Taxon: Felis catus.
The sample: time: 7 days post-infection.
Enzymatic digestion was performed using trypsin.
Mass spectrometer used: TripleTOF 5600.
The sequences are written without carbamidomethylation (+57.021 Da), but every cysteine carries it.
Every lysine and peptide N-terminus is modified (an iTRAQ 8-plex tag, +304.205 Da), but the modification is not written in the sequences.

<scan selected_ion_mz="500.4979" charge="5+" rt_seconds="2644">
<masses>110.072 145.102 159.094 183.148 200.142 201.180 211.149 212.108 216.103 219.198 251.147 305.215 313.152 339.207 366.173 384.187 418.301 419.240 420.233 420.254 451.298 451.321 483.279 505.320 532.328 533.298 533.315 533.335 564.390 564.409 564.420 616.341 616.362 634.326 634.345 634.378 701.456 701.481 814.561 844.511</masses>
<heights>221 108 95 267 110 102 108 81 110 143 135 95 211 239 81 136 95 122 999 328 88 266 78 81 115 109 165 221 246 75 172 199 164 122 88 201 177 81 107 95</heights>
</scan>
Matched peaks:
| m/z | ion |
|---|---|
| 451.321 | y1 |
| 564.409 | y2 |
| 701.456 | y3 |
| 814.561 | y4 |
| 420.233 | b1 |
| 533.315 | b2 |
| 634.378 | b3 |
| 844.511 | b5 |
| 616.362 | b3-H2O |
| 505.320 | a2 |
| 313.152 | internal-PNT |
| 339.207 | internal-PLQ |
| 384.187 | internal-PNTA |
| 110.072 | H immonium |
| 305.215 | whole tag |
Assignment: DITPLQVVMPNTALHLK (0.99)
PTMs: only the fixed ones
Error: -0.8 ppm
Explained intensity: 49%
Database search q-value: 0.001
Protein: Major vault protein (MVP, A0ABI7ZBV4)
Measured neutral mass: 2497.453 Da